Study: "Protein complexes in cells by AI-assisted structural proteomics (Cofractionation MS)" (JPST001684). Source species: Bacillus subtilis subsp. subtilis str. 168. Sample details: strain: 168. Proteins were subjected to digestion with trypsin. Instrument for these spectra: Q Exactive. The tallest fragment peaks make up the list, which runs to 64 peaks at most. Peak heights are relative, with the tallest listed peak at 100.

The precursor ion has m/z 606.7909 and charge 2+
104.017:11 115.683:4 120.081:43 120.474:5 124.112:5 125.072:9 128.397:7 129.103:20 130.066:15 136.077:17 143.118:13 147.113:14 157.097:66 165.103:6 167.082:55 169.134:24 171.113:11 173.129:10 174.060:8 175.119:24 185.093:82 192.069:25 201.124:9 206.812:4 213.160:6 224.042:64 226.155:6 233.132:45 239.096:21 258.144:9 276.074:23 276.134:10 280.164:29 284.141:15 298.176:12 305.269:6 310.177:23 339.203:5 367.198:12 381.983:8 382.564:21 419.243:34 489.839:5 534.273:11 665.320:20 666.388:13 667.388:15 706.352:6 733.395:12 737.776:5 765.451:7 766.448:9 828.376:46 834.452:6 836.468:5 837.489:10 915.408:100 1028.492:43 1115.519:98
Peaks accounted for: 175.119 is y1 | 419.243 is y3 | 534.273 is y4 | 665.320 is y5 | 828.376 is y6 | 915.408 is y7 | 1028.492 is y8 | 1115.519 is y9 | 185.093 is b2 | 298.176 is b3 | 167.082 is b2-H2O | 280.164 is b3-H2O | 367.198 is b4-H2O | 157.097 is a2 | 173.129 is internal-SL-CO | 201.124 is internal-SL | 136.077 is Imm-Y
Proposed peptide: PSLSYMDIMR
Estimated confidence: 99%
Close rivals: n/a
Theoretical neutral mass: 1211.5679 Da; Share of listed intensity explained: 53%; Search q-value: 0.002; Source protein: Delta-aminolevulinic acid dehydratase (hemB, P30950); Protein's organism: Bacillus subtilis; Order not shown by the fragments: I8-M9